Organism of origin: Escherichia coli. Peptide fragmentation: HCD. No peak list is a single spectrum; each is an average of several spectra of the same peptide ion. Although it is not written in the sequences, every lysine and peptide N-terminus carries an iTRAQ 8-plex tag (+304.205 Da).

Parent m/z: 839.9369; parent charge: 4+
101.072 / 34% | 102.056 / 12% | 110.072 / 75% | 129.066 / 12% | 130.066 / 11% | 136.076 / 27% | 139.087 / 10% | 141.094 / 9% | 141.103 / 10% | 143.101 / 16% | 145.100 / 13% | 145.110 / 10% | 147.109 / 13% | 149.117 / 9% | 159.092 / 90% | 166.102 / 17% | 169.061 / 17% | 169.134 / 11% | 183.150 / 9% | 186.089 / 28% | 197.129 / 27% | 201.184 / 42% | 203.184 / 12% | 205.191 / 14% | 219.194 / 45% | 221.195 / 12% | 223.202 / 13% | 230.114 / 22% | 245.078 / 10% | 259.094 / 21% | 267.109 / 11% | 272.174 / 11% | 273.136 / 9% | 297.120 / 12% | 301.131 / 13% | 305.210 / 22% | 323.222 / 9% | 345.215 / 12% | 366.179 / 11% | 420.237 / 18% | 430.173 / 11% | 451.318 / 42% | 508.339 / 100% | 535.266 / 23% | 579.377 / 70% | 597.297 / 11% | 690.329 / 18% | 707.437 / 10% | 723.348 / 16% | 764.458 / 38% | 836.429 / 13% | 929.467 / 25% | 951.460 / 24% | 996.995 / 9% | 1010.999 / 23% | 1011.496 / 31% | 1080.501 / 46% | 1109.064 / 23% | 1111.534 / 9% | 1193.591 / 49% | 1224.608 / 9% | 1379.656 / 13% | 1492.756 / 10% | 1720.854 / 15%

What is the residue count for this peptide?
A total of 24 residues.

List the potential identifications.
DDSTLDEIWLVEHYPVFTQGQAGK (confidence 0.99)

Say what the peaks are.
[(101.072, "imm Q"), (102.056, "imm E"), (110.072, "imm H"), (129.066, "internal-AG"), (136.076, "imm Y"), (159.092, "imm W"), (169.134, "internal-PV-CO"), (186.089, "internal-QG"), (197.129, "internal-PV"), (230.114, "internal-TQ"), (245.078, "internal-DE"), (267.109, "internal-EH"), (273.136, "internal-HY-CO"), (301.131, "internal-HY"), (305.210, "tag ion"), (366.179, "internal-VEH"), (420.237, "b1"), (430.173, "internal-EHY"), (451.318, "y1"), (508.339, "y2"), (535.266, "b2"), (579.377, "y3"), (707.437, "y4"), (723.348, "b4"), (764.458, "y5"), (836.429, "b5"), (929.467, "b13++"), (951.460, "b6"), (1010.999, "b14++"), (1011.496, "b14++ iso1"), (1080.501, "b7"), (1109.064, "b16++"), (1193.591, "b8"), (1379.656, "b9"), (1492.756, "b10"), (1720.854, "b12")]